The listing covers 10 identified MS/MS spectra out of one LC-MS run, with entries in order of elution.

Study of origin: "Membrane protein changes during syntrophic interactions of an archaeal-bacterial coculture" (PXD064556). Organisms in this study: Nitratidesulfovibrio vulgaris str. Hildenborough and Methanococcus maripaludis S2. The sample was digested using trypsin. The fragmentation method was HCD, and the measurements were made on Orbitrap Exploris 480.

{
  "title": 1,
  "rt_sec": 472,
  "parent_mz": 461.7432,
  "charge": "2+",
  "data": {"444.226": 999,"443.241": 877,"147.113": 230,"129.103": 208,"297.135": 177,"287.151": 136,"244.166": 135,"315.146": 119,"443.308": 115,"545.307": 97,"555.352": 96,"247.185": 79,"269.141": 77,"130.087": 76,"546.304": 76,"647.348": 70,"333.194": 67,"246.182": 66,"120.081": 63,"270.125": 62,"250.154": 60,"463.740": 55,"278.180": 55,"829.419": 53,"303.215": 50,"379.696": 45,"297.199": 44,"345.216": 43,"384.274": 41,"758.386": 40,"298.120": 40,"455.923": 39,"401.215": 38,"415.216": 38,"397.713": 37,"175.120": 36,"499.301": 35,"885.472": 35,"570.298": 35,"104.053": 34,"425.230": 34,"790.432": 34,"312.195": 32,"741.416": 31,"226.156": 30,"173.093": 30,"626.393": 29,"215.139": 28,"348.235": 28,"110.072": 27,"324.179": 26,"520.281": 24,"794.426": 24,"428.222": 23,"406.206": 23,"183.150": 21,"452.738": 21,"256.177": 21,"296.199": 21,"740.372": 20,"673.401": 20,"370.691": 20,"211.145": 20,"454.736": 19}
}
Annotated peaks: 546.304 = y_5; 647.348 = y_6; 120.081 = immonium F; 303.215 = y_2; 401.215 = y_3-17; 397.713 = y_7^2; 175.120 = y_1; 324.179 = y_6^2; 794.426 = y_7; 452.738 = parent-18^2
Suggested sequence: GAFTGADKR [fairly confident]

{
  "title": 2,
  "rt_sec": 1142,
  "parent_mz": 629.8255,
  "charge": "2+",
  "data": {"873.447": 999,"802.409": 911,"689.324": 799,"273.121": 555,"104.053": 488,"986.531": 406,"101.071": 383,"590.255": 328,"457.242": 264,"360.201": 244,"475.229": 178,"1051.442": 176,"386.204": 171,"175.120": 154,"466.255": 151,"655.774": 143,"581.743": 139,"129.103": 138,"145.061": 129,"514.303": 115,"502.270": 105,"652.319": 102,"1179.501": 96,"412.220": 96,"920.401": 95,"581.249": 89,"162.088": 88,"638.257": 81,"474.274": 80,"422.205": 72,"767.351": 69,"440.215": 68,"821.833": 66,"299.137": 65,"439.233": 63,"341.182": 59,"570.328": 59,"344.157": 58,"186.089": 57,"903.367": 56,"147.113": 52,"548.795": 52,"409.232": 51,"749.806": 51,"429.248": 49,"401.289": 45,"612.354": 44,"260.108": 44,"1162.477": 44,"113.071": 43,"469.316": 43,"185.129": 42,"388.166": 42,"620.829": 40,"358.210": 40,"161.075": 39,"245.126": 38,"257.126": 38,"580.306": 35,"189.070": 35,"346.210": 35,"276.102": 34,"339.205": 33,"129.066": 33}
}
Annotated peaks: 873.447 = y_8; 802.409 = y_7; 689.324 = y_6; 273.121 = b_3; 986.531 = y_9; 101.071 = immonium Q; 590.255 = y_5; 457.242 = b_5; 360.201 = y_3; 475.229 = y_4; 386.204 = b_4; 175.120 = y_1; 145.061 = b_2; 440.215 = b_5-17; 439.233 = b_5-18; 570.328 = b_6; 186.089 = internal-GQ; 548.795 = y_10-18^2; 429.248 = a_5; 185.129 = internal-LA; 358.210 = a_4; 245.126 = a_3
Suggested sequence: SGQLAIVDDQGR [confident]
Likely interfering peptide: GGMGSGMMQM[Oxidation]HDGEGPHR (3+), giving 409.232 = y_3; 466.255 = y_4; 652.319 = y_6; 767.351 = y_7; 1051.442 = y_9; 1179.501 = y_10

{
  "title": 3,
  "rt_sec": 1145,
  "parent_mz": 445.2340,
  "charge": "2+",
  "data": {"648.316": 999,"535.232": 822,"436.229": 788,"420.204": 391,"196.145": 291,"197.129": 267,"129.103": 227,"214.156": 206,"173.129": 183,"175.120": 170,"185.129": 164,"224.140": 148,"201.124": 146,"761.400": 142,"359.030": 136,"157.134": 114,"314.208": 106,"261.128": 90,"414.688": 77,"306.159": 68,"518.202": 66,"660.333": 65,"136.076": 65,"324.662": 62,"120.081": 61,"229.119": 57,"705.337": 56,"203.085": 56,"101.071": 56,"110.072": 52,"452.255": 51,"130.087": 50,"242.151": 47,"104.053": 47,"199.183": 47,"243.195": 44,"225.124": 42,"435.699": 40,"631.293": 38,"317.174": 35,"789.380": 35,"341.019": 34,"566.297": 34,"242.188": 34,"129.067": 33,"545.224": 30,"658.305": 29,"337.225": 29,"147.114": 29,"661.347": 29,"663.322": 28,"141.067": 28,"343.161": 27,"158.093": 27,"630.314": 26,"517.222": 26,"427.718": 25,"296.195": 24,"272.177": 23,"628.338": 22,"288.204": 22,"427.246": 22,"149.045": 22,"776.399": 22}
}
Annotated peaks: 648.316 = y_5; 535.232 = y_4; 436.229 = parent-18^2; 420.204 = y_3; 214.156 = a_2; 175.120 = y_1; 224.140 = b_2-18; 201.124 = internal-LD-28; 761.400 = y_6; 306.159 = y_2; 518.202 = y_4-17; 324.662 = y_5^2; 229.119 = internal-LD; 101.071 = a_1; 452.255 = b_4-18; 242.151 = b_2; 104.053 = immonium M; 225.124 = b_2-17; 631.293 = y_5-17; 566.297 = b_5-18; 337.225 = b_3-18; 343.161 = internal-LDN; 158.093 = y_1-17; 517.222 = y_4-18
Suggested sequence: QLLDNMR [confident]

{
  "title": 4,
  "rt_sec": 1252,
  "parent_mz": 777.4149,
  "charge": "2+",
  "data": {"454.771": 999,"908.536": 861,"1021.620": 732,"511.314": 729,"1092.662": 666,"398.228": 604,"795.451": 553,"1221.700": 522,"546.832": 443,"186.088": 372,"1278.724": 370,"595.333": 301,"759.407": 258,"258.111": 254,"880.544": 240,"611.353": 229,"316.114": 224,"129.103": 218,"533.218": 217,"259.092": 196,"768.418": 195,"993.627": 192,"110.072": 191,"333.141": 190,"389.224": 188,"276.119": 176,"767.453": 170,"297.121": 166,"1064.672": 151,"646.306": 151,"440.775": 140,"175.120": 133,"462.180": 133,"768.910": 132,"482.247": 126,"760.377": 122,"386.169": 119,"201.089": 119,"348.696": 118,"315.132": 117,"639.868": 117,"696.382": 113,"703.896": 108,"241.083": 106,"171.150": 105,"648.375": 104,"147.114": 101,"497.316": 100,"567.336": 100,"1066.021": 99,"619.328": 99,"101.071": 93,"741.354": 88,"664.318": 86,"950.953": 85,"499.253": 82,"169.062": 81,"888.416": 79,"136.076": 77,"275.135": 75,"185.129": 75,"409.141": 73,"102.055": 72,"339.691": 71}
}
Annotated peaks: 454.771 = b_8^2; 908.536 = b_8; 1021.620 = b_9; 511.314 = b_9^2; 1092.662 = b_10; 398.228 = b_7^2; 795.451 = b_7; 1221.700 = b_11; 546.832 = b_10^2; 186.088 = internal-GQ; 1278.724 = b_12; 595.333 = b_5; 258.111 = y_2-18; 880.544 = a_8; 611.353 = b_11^2; 316.114 = y_3-17; 533.218 = y_5; 259.092 = y_2-17; 768.418 = parent-18^2; 993.627 = a_9; 110.072 = immonium H; 333.141 = y_3; 389.224 = b_7-18^2; 276.119 = y_2; 767.453 = a_7; 646.306 = y_6; 462.180 = y_4; 768.910 = parent-17^2; 482.247 = b_4; 386.169 = internal-AEGQ; 201.089 = internal-AE; 315.132 = y_3-18; 639.868 = b_12^2; 696.382 = b_6; 703.896 = b_13^2; 567.336 = a_5; 101.071 = immonium Q; 185.129 = internal-LA; 102.055 = immonium E
Suggested sequence: RTSHITVILAEGQE [fairly confident]

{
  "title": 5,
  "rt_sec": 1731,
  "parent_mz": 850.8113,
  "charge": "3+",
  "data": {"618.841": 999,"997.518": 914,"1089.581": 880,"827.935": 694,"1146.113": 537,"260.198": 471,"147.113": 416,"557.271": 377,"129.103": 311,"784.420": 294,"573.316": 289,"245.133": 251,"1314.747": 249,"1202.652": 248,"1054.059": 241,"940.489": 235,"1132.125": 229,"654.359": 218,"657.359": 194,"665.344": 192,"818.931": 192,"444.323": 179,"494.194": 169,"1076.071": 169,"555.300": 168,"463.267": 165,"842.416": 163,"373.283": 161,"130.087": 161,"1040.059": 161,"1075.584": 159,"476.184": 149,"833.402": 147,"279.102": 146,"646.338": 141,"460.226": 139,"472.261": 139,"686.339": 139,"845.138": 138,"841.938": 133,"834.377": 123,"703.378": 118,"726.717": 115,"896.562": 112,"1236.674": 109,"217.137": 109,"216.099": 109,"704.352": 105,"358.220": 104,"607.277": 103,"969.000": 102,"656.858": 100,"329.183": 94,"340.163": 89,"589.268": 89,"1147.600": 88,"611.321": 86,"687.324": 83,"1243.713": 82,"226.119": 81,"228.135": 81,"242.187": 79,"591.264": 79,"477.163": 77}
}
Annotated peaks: 618.841 = b_11^2; 997.518 = b_19^2; 1089.581 = b_21^2; 827.935 = b_15^2; 1146.113 = b_22^2; 260.198 = y_2; 147.113 = y_1; 557.271 = b_5; 129.103 = y_1-18; 784.420 = b_14^2; 1314.747 = y_13; 1202.652 = b_23^2; 1054.059 = b_20^2; 940.489 = b_17^2; 654.359 = b_12^2; 818.931 = b_15-18^2; 444.323 = y_4; 463.267 = b_8^2; 373.283 = y_3; 130.087 = y_1-17; 845.138 = parent-17^3; 896.562 = y_9; 1236.674 = b_11; 969.000 = b_18^2; 340.163 = internal-PQGG; 1243.713 = y_12; 226.119 = internal-PQ; 228.135 = internal-GGI; 242.187 = y_2-18
Suggested sequence: VRDADVIRPVDAPYSPQGGIAILK [confident]

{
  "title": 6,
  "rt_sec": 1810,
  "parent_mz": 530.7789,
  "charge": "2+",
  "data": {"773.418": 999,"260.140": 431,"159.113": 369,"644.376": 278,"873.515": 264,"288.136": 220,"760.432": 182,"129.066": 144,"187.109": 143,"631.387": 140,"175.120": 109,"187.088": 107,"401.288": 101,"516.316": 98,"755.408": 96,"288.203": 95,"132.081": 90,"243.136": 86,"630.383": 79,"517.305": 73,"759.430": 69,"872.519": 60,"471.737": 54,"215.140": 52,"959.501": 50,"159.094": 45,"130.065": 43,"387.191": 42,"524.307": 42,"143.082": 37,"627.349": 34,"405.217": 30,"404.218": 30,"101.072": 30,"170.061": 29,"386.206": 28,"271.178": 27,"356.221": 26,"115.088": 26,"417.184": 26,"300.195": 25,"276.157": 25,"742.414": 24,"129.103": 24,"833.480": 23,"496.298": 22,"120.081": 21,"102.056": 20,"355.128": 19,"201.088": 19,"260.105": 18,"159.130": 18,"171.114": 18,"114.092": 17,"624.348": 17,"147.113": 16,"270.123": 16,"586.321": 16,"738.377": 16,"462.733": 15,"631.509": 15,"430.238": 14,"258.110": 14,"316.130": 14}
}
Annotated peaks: 773.418 = y_6; 260.140 = a_2; 644.376 = y_5; 288.136 = b_2; 175.120 = y_1; 401.288 = y_3; 516.316 = y_4; 755.408 = y_6-18; 288.203 = y_2; 471.737 = y_7-17^2; 959.501 = y_7; 159.094 = immonium W; 627.349 = y_5-17; 101.072 = immonium Q; 271.178 = y_2-17; 102.056 = immonium E; 270.123 = b_2-18; 258.110 = internal-EQ; 316.130 = internal-WE
Suggested sequence: TWEQDILR [confident]
Likely interfering peptide: SVIELLQEK (2+), giving 147.113 = y_1; 187.109 = b_2; 276.157 = y_2; 300.195 = b_3; 404.218 = y_3; 630.383 = y_5; 759.430 = y_6

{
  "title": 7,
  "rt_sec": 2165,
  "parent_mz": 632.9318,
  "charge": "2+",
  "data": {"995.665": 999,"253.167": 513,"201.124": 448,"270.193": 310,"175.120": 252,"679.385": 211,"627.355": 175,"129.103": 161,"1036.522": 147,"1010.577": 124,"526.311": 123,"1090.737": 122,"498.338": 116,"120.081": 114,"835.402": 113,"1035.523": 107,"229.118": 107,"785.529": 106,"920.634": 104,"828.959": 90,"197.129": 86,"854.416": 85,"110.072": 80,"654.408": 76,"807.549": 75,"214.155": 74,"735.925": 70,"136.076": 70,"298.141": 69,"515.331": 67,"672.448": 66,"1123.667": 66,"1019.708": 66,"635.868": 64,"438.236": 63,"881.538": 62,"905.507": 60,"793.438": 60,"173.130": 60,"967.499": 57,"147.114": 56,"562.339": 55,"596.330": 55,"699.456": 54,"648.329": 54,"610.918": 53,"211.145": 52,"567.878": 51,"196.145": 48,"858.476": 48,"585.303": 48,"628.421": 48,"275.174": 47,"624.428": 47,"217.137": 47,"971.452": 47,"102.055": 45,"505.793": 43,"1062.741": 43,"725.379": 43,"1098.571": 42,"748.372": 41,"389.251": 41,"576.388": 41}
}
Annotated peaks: 995.665 = y_9; 253.167 = b_2-17; 270.193 = b_2; 175.120 = y_1; 1090.737 = b_10; 498.338 = y_9^2; 785.529 = y_7; 920.634 = b_8; 807.549 = b_7; 672.448 = y_6; 1019.708 = b_9; 211.145 = internal-PL; 567.878 = y_10-17^2; 1062.741 = a_10; 576.388 = y_10^2
Suggested sequence: LRPLLTLLVAR [confident]
Likely interfering peptide: DISLSYFYGAK (2+), giving 147.114 = y_1; 229.118 = b_2; 275.174 = y_3; 438.236 = y_4; 585.303 = y_5; 748.372 = y_6; 835.402 = y_7; 1035.523 = y_9

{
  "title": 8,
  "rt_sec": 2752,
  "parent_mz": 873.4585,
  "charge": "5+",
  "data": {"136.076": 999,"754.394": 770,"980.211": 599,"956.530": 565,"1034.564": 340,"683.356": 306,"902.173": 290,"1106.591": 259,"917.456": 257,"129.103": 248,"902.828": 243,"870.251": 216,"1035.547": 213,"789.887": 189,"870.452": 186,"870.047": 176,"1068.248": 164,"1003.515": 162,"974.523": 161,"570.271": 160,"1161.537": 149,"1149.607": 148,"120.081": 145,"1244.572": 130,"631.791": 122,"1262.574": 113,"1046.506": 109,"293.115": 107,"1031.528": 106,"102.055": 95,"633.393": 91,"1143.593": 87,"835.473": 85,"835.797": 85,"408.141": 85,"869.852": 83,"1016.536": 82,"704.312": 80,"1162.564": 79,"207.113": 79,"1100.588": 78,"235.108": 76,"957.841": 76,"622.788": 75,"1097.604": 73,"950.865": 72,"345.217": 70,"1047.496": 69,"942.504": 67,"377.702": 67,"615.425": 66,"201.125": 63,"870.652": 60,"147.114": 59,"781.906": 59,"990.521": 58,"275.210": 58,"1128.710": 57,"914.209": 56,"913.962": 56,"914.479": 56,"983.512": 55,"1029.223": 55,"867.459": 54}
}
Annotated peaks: 136.076 = immonium Y; 754.394 = b_7; 980.211 = y_26^3; 956.530 = y_25^3; 1034.564 = y_27^3; 683.356 = b_6; 902.173 = y_24^3; 1106.591 = y_29^3; 917.456 = b_8; 129.103 = y_1-18; 870.251 = parent-17^5 iso1; 870.452 = parent-17^5 iso2; 870.047 = parent-17^5; 1068.248 = y_28^3; 570.271 = b_5; 1161.537 = b_10; 1149.607 = y_30^3; 120.081 = immonium F; 1244.572 = b_11-18; 631.791 = b_11^2; 1262.574 = b_11; 1046.506 = b_9; 293.115 = internal-YE; 102.055 = immonium E; 633.393 = y_11^2; 835.473 = y_22^3; 408.141 = internal-YED; 869.852 = parent-18^5; 704.312 = b_12-18^2; 207.113 = internal-AY-28; 235.108 = internal-AY; 622.788 = b_11-18^2; 377.702 = b_7^2; 615.425 = y_5; 201.125 = internal-SL; 870.652 = parent-17^5 iso3; 147.114 = y_1; 275.210 = y_2; 1128.710 = y_10
Suggested sequence: HFGLDIAYEDTYAYSLQDARELINNGQHATLLDNILKK [fairly confident]

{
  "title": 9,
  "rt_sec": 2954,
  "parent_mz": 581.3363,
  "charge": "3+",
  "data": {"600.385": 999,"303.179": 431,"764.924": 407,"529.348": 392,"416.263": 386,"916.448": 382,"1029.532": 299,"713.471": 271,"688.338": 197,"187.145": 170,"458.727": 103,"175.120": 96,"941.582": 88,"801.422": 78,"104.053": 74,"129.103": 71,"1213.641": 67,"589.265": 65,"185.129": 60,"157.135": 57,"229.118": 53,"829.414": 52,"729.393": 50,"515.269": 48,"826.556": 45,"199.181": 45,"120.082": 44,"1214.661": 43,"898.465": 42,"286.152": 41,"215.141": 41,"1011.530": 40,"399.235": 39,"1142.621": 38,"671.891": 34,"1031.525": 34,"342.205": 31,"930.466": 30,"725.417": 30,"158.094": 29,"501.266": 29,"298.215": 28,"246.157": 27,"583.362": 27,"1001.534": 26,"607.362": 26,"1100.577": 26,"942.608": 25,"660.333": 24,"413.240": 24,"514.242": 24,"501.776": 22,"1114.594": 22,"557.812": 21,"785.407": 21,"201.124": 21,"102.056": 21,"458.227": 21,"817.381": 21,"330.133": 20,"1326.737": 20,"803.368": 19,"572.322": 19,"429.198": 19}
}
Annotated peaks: 600.385 = y_6; 303.179 = y_3; 529.348 = y_5; 416.263 = y_4; 916.448 = b_8; 1029.532 = b_9; 713.471 = y_7; 688.338 = b_6; 458.727 = b_8^2; 175.120 = y_1; 941.582 = y_9; 801.422 = b_7; 104.053 = immonium M; 589.265 = b_5; 185.129 = internal-IA; 157.135 = internal-IA-28; 229.118 = internal-ID; 515.269 = b_9^2; 826.556 = y_8; 286.152 = y_3-17; 1011.530 = b_9-18; 399.235 = y_4-17; 1142.621 = b_10; 342.205 = internal-IDL; 158.094 = y_1-17; 298.215 = internal-LIA; 246.157 = y_2; 583.362 = y_6-17; 1001.534 = a_9; 413.240 = internal-EAVI; 201.124 = internal-ID-28; 102.056 = immonium E; 458.227 = internal-KEEA; 330.133 = internal-EEA; 1326.737 = b_12; 429.198 = internal-EEAV
Suggested sequence: MKEEAVIDLIALLGAR [confident]

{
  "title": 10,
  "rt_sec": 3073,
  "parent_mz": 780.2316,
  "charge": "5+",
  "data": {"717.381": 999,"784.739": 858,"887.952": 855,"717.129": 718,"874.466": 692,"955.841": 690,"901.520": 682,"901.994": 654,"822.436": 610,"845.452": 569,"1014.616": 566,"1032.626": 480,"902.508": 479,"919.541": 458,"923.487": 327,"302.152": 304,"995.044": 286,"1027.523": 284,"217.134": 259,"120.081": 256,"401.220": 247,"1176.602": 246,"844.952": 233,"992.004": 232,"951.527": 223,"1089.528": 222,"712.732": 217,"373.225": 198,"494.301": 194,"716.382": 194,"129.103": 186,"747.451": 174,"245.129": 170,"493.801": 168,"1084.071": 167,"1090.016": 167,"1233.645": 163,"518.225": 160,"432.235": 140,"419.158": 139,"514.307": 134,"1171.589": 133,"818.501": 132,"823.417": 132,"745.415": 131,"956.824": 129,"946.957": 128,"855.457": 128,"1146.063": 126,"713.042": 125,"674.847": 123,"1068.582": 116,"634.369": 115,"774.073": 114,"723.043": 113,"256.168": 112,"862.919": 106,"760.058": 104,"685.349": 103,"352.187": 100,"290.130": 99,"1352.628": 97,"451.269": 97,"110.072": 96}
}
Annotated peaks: 784.739 = y_22^3; 887.952 = y_16^2; 874.466 = y_25^3; 955.841 = y_27^3; 901.520 = b_10-18; 822.436 = y_23^3; 1014.616 = b_11-18; 1032.626 = b_11; 919.541 = b_10; 923.487 = y_26^3; 302.152 = internal-PFG; 1027.523 = y_19^2; 217.134 = internal-PF-28; 120.081 = immonium F; 401.220 = internal-PFGV; 1176.602 = y_22^2; 992.004 = y_18^2; 1089.528 = y_9-18; 747.451 = b_8; 245.129 = internal-PF; 1084.071 = y_20^2; 432.235 = y_3; 514.307 = internal-PFGVL; 818.501 = b_9; 855.457 = y_24^3; 674.847 = y_12^2; 634.369 = b_7; 723.043 = y_20^3; 256.168 = b_3; 685.349 = y_19^3; 352.187 = y_5^2; 451.269 = b_10-18^2; 110.072 = immonium H
Suggested sequence: AALLGAHIATIPFGVLGQLAAHPLTDAGLAAFDRDWAR [fairly confident]